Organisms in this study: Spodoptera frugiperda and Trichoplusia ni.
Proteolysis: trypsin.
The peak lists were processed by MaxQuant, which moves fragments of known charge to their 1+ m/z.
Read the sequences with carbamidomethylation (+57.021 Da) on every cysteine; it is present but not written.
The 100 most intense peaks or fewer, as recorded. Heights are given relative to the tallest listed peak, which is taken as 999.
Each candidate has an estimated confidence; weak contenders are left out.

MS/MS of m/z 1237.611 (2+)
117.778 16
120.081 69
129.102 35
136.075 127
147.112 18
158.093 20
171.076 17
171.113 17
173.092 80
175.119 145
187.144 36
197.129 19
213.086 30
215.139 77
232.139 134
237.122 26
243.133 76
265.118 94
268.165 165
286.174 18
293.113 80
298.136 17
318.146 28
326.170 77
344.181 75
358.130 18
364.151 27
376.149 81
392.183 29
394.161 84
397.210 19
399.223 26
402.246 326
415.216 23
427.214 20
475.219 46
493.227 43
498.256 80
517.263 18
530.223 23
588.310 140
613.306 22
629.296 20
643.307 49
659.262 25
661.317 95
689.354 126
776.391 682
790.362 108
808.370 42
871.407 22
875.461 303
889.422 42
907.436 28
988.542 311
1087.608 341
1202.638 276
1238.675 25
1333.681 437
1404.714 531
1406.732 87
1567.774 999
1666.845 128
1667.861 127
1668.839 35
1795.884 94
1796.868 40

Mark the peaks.
175.119 = y1 +R, 232.139 = y2 +G, 402.246 = y4 +GI, 588.310 = y6 +GE, 689.354 = y7 +T, 776.391 = y8 +S, 875.461 = y9 +V, 988.542 = y10 +L, 1087.608 = y11 +V, 1202.638 = y12 +D, 1333.681 = y13 +M, 1404.714 = y14 +A, 1567.774 = y15 +Y, 1666.845 = y16 +V, 1795.884 = y17 +E, 173.092 = b2 +AT, 286.174 = b3 +L, 415.216 = b4 +E, 808.370 = b7 +TYE, 907.436 = b8 +V, 158.093 = y1-NH3, 268.165 = b3-H2O, 397.210 = b4-H2O, 498.256 = b5-H2O, 661.317 = b6-H2O, 790.362 = b7-H2O, 889.422 = b8-H2O, 171.113 = internal-GI, 187.144 = internal-TL-CO, 197.129 = internal-TL-H2O, 215.139 = internal-TL, 237.122 = internal-TY-CO, 243.133 = internal-LE, 265.118 = internal-TY, 293.113 = internal-YE, 326.170 = internal-TLE-H2O, 344.181 = internal-TLE, 376.149 = internal-ETY-H2O, 392.183 = internal-YEV, 394.161 = internal-ETY, 493.227 = internal-TYEV, 136.075 = imm. Y, 1667.861 = y16 iso1

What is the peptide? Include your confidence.
- ATLETYEVYAMDVLVSTGEGIGR (prob. 99%)

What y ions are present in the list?
y1, y2, y4, y6, y7, y8, y9, y10, y11, y12, y13, y14, y15, y16 and y17.